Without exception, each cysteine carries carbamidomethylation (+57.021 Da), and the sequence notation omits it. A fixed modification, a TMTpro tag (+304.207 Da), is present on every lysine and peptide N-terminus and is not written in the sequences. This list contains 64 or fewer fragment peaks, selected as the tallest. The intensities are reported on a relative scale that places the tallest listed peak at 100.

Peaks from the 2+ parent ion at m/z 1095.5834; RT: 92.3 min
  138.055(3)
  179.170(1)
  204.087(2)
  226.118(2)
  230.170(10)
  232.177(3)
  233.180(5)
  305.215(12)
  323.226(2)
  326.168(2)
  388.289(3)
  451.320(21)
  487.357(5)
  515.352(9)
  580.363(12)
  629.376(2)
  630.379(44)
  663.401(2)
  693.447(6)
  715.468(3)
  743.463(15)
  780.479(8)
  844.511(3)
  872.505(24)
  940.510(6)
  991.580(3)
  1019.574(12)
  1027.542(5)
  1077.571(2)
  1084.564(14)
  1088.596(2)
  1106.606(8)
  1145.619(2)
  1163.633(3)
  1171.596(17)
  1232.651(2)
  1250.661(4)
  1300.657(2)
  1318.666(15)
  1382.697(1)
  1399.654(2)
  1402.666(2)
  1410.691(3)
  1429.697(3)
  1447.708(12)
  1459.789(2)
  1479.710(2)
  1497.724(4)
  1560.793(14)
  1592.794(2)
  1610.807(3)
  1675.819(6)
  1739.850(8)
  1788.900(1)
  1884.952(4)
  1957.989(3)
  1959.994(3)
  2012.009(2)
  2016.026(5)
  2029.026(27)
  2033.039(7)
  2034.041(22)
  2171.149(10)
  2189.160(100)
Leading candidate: PLDIEFSGSCSLEK
ID confidence: 99%
Also possible: none close
Theoretical neutral mass: 2189.1535 Da; Precursor mass error: -0.6 ppm; Cleavages seen: 13 of 13; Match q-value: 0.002; Residues the ladder does not order: none
Explained peaks:
630.379  b3
872.505  b5
451.320  y1
1171.596  y8
1318.666  y9
743.463  b4
1084.564  y7
1560.793  y11
1019.574  b6
1447.708  y10
305.215  cleaved tag
580.363  y2
515.352  b2
780.479  y4
1106.606  b7
1739.850  b13
940.510  y5
693.447  y3
1675.819  y12
1027.542  y6
487.357  a2
1497.724  b11
1250.661  b9
1163.633  b8
1410.691  b10
844.511  a5
991.580  a6
1610.807  b12
1429.697  y10-H2O
715.468  a4
1300.657  y9-H2O
1088.596  b7-H2O
1592.794  b12-H2O
1145.619  b8-H2O
1232.651  b9-H2O
1479.710  b11-H2O
1382.697  a10
1788.900  y13

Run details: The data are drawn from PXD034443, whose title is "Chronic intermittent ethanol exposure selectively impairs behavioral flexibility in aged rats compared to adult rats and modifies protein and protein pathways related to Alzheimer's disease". Organism: Rattus norvegicus. The sample: material: hippocampus; time: young adult (8 weeks old at start); tmt mix: ethanol gavage and water gavage rats; fraction: 2. Protease: trypsin. Instrument for these spectra: Q Exactive HF.